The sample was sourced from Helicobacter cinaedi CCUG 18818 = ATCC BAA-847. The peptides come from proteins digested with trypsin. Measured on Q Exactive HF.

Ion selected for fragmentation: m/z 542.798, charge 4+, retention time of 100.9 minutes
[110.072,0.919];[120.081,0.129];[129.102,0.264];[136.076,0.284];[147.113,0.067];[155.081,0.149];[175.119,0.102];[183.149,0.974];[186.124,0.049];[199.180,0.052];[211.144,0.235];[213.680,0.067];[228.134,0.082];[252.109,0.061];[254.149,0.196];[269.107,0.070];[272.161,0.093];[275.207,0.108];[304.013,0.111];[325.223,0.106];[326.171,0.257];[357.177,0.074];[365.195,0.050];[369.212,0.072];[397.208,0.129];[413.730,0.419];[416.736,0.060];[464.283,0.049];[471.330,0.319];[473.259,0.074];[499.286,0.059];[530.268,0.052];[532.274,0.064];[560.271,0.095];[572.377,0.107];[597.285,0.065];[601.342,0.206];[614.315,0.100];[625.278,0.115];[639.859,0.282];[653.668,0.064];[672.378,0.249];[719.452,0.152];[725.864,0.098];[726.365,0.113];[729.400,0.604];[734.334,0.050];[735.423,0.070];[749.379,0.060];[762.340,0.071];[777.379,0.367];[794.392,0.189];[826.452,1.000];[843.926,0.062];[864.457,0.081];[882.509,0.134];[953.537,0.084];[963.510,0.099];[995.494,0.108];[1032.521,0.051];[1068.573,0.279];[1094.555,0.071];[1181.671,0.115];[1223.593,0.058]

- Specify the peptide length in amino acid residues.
  Number of residues: 19.

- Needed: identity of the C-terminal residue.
  K = lysine.

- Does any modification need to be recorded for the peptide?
  The answer is no.

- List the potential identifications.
  GKIAEDYIPLDAYFTPVKK
How sure: 0.99

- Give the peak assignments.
  immonium F 120.08; y1-18 129.10; immonium Y 136.08; y1 147.11; b2 186.12; y2 275.21; internal-PVK 325.22; internal-PLD 326.17; internal-PLDA 397.21; y4 471.33; b5 499.29; internal-PLDAY 560.27; y5 572.38; b6-17 597.29; b6 614.32; y11^2 639.86; y6 719.45; a7 749.38; b7 777.38; y7 882.51; y9 1068.57

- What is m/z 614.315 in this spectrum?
  The identity of the m/z 614.315 peak is b6: the first 6 residues (GKIAED), charge 1+.